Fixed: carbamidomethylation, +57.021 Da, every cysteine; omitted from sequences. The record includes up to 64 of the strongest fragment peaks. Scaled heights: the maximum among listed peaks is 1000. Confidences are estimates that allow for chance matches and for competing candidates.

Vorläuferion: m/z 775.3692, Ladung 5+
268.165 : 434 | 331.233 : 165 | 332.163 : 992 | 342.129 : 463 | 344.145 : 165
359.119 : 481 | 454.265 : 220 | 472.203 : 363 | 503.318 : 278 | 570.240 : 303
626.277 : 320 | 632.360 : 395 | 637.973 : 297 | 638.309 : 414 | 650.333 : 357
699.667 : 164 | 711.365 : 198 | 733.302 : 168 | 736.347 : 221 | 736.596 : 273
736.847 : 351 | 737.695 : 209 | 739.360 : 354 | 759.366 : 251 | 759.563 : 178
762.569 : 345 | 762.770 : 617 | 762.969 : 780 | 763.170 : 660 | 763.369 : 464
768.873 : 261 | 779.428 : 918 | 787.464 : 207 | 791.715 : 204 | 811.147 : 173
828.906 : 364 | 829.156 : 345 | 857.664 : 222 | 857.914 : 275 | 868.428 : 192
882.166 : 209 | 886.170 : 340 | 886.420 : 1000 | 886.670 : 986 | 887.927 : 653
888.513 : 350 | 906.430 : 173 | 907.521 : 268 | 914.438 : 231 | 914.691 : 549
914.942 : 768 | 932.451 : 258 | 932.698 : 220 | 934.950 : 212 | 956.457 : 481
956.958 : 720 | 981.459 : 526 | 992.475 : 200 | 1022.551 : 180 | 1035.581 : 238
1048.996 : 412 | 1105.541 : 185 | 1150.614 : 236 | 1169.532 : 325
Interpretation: M[Oxidation]AIDDAGIKPEDIDYINAHGTSTEYNDKFETAAIK
Match confidence: 90%
Competing matches: none close
Chemical formula: C168H258N42O61S; Cleavages seen: 13 of 34; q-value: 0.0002; Protein's organism: Acetivibrio thermocellus; Observed mass: 3871.810 Da; Residues the ladder does not order: M1-I3, D4-D14, N17-A18, G20-E24, Y25-N26, T31-A32, A33-K35
Annotation:
268.165 : 434 "b3-CH4SO" | 331.233 : 165 "y3" | 332.163 : 992 "b3" | 342.129 : 463 "int PED" | 344.145 : 165 "int IDD"
359.119 : 481 "int DDAG" | 454.265 : 220 "y8++" | 472.203 : 363 "n/a" | 503.318 : 278 "y5" | 570.240 : 303 "int PEDID"
626.277 : 320 "b7-CH4SO" | 632.360 : 395 "y6" | 637.973 : 297 "y17+++" | 638.309 : 414 "y17+++ iso1" | 650.333 : 357 "y11++"
699.667 : 164 "y19+++" | 711.365 : 198 "n/a" | 733.302 : 168 "int PEDIDY" | 736.347 : 221 "n/a" | 736.596 : 273 "n/a"
736.847 : 351 "n/a" | 737.695 : 209 "n/a" | 739.360 : 354 "b8-CH4SO" | 759.366 : 251 "n/a" | 759.563 : 178 "n/a"
762.569 : 345 "p-CH4SO^5" | 762.770 : 617 "p-CH4SO^5 iso1" | 762.969 : 780 "p-CH4SO^5 iso2" | 763.170 : 660 "p-CH4SO^5 iso3" | 763.369 : 464 "n/a"
768.873 : 261 "n/a" | 779.428 : 918 "y7" | 787.464 : 207 "n/a" | 791.715 : 204 "y21+++" | 811.147 : 173 "n/a"
828.906 : 364 "n/a" | 829.156 : 345 "n/a" | 857.664 : 222 "n/a" | 857.914 : 275 "n/a" | 868.428 : 192 "n/a"
882.166 : 209 "n/a" | 886.170 : 340 "n/a" | 886.420 : 1000 "n/a" | 886.670 : 986 "n/a" | 887.927 : 653 "y16++"
888.513 : 350 "n/a" | 906.430 : 173 "n/a" | 907.521 : 268 "y8" | 914.438 : 231 "n/a" | 914.691 : 549 "n/a"
914.942 : 768 "n/a" | 932.451 : 258 "n/a" | 932.698 : 220 "n/a" | 934.950 : 212 "n/a" | 956.457 : 481 "y17++"
956.958 : 720 "y17++ iso1" | 981.459 : 526 "b18++" | 992.475 : 200 "n/a" | 1022.551 : 180 "y9" | 1035.581 : 238 "n/a"
1048.996 : 412 "y19++" | 1105.541 : 185 "y20++" | 1150.614 : 236 "n/a" | 1169.532 : 325 "n/a"

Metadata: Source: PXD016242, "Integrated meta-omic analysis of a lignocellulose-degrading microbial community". Sample conditions: organism: SEM1b microbial consortium (Ruminiclostridium thermocellum, Coprothermobacter proteolyticus, Methanothermobacter thermautotrophicus and others); material: cells from culture; medium: spruce cellulose medium; time: 18 h. Proteolysis was carried out with trypsin. Instrument and fragmentation method: Q Exactive, HCD.